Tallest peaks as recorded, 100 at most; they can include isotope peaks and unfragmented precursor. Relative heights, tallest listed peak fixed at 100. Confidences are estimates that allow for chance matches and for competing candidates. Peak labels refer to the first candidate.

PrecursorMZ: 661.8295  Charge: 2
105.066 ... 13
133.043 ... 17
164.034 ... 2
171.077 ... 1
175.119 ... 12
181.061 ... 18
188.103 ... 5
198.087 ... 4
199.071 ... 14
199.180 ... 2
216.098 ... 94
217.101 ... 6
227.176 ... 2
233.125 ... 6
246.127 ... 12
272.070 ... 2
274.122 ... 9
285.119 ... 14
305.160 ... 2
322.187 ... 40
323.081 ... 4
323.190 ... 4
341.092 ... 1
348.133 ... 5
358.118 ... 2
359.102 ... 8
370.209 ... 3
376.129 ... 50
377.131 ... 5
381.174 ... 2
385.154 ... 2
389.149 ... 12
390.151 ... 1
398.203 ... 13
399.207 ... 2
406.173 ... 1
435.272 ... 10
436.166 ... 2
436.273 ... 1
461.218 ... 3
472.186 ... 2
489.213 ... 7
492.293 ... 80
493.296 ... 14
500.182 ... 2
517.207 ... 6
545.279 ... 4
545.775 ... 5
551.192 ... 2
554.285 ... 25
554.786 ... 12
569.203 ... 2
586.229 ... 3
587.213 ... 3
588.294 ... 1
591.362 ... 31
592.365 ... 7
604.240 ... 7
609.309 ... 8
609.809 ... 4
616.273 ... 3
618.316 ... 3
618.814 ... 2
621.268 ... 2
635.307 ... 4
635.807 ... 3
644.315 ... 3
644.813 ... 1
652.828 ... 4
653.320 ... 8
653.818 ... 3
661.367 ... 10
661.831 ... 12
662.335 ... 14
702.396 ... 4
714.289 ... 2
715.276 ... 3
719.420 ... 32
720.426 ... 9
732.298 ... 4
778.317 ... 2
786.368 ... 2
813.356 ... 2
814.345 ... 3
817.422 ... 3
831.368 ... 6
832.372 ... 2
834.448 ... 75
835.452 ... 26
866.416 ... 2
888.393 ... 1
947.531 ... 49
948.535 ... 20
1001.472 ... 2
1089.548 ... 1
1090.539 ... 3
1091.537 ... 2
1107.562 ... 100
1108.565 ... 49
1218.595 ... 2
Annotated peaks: 175.119 (y1), 322.187 (y2), 435.272 (y3), 492.293 (y4), 591.362 (y5), 719.420 (y6), 834.448 (y7), 947.531 (y8), 1107.562 (y9), 554.285 (y9²⁺), 618.316 (y10²⁺), 216.098 (b2), 376.129 (b3), 489.213 (b4), 604.240 (b5), 732.298 (b6), 831.368 (b7), 888.393 (b8), 1001.472 (b9), 305.160 (y2-NH3), 702.396 (y6-NH3), 817.422 (y7-NH3), 1089.548 (y9-H2O), 1090.539 (y9-NH3), 545.279 (y9-H2O²⁺), 545.775 (y9-NH3²⁺), 1218.595 (y10-NH3), 609.309 (y10-H2O²⁺), 198.087 (b2-H2O), 199.071 (b2-NH3), 358.118 (b3-H2O), 359.102 (b3-NH3), 472.186 (b4-NH3), 586.229 (b5-H2O), 587.213 (b5-NH3), 714.289 (b6-H2O), 715.276 (b6-NH3), 813.356 (b7-H2O), 814.345 (b7-NH3), 188.103 (a2), 348.133 (a3), 461.218 (a4), 652.828 (parent-H2O²⁺), 653.320 (parent-NH3²⁺), 661.831 (parent²⁺), 246.127 (internal C(+57.02)L-CO), 274.122 (internal C(+57.02)L), 389.149 (internal C(+57.02)LD), 517.207 (internal QC(+57.02)LD), 133.043 (Imm-C(cam)), 217.101 (b2 M+1), 323.190 (y2 M+1), 377.131 (b3 M+1), 390.151 (internal C(+57.02)LD M+1), 436.273 (y3 M+1), 493.296 (y4 M+1), 554.786 (y9²⁺ M+1), 592.365 (y5 M+1), 609.809 (y10-H2O²⁺ M+1), 618.814 (y10²⁺ M+1), 653.818 (parent-NH3²⁺ M+1), 662.335 (parent²⁺ M+1), 720.426 (y6 M+1), 832.372 (b7 M+1), 835.452 (y7 M+1), 948.535 (y8 M+1), 1091.537 (y9-NH3 M+1), 1108.565 (y9 M+1)
ID: SQC(+57.02)LDQVGIFR
Probability: 0.99
Modifications: carbamidomethylation on C3
Chemical formula: C56H91N17O18S
Monoisotopic mass: 1321.6449 Da
Precursor neutral mass: 1321.644 Da

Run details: The experiment used HCD for fragmentation. Sample: chemically synthesised peptides.